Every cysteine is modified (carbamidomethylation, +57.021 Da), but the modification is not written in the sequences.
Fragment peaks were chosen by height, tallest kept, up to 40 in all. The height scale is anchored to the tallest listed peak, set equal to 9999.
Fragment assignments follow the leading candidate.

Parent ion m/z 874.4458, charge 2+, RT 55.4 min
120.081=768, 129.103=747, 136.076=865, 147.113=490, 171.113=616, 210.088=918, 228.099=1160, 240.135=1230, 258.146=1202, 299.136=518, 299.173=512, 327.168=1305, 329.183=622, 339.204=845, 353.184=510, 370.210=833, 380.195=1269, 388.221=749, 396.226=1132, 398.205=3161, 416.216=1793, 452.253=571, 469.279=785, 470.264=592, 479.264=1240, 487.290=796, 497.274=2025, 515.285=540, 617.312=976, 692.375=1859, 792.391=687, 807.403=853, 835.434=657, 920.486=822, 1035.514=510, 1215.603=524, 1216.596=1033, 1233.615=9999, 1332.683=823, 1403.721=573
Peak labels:
147.113 → y1 +K
692.375 → y6
807.403 → y7 +D
920.486 → y8 +I
1035.514 → y9 +D
1233.615 → y11 +PT
617.312 → y11 2+
1332.683 → y12 +V
1403.721 → y13 +A
416.216 → b5
515.285 → b6 +V
129.103 → y1-H2O
1215.603 → y11-H2O
1216.596 → y11-NH3
228.099 → b3-H2O
327.168 → b4-H2O
398.205 → b5-H2O
497.274 → b6-H2O
388.221 → a5
487.290 → a6
171.113 → internal-VA
240.135 → internal-SVA-H2O
258.146 → internal-SVA
120.081 → immonium F
Likeliest peptide: GTSVAVPTDIDGNFNLK (0.98)
PTMs: none
Calculated mass: 1746.8788 Da
Error: -1.0 ppm
Share of listed intensity explained: 73%
Measured neutral mass: 1746.877 Da

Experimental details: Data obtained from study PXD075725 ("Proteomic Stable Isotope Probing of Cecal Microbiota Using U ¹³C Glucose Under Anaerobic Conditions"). Recorded for this sample: organism: mouse cecal microbiota; treatment: 100% U-13C glucose labelling; medium: deoxygenated M9 medium with 0.3 g/L sodium thioglycolate; setting: anaerobic incubation. Digestion protease: trypsin. Mass spectrometer Orbitrap Fusion Lumos, fragmentation HCD.